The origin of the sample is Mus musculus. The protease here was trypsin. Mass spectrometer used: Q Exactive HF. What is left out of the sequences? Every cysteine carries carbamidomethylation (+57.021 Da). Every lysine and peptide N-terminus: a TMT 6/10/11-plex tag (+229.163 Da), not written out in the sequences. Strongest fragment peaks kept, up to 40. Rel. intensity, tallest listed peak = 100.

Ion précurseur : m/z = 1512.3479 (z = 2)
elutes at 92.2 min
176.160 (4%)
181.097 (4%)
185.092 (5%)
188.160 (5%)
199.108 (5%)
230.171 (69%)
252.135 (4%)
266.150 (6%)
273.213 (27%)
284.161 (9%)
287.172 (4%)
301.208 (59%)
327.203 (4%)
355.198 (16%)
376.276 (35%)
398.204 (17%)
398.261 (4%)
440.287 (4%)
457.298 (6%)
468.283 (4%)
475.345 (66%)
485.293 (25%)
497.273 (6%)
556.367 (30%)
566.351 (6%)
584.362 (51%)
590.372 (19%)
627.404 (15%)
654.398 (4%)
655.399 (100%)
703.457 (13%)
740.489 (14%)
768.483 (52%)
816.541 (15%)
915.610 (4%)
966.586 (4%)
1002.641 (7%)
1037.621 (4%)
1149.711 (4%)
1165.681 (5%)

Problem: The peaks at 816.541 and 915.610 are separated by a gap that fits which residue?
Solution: That is a gap of 99.069, so it matches valine (V) (residue mass 99.068).

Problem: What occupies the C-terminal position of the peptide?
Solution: K (lysine).

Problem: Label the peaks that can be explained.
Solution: y1 = 376.28, y2 = 475.35, y3 = 590.37, y4 = 703.46, y5 = 816.54, y6 = 915.61, y7 = 1002.64, y8 = 1149.71, b1 = 301.21, b2 = 398.26, b3 = 485.29, b4 = 584.36, b5 = 655.40, b6 = 768.48, b8 = 966.59, b9 = 1037.62, b10 = 1165.68, b4-H2O = 566.35, a1 = 273.21, a3 = 457.30, a4 = 556.37, a5 = 627.40, a6 = 740.49, int. PT-H2O = 181.10, int. PS = 185.09, int. PT = 199.11, int. PSV-H2O = 266.15, int. PSV = 284.16, int. PSVA = 355.20, int. PTAQ = 398.20, int. PSVAL = 468.28, int. PTAQV = 497.27, cleaved tag = 230.17

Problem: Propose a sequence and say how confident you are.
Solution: APSVALPTAQVSTDSGYFSVLLDVK [99%]

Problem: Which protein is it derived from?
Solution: Heat shock protein beta-6 (Hspb6, Q5EBG6), residues 57 to 81.

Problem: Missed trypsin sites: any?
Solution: No, none.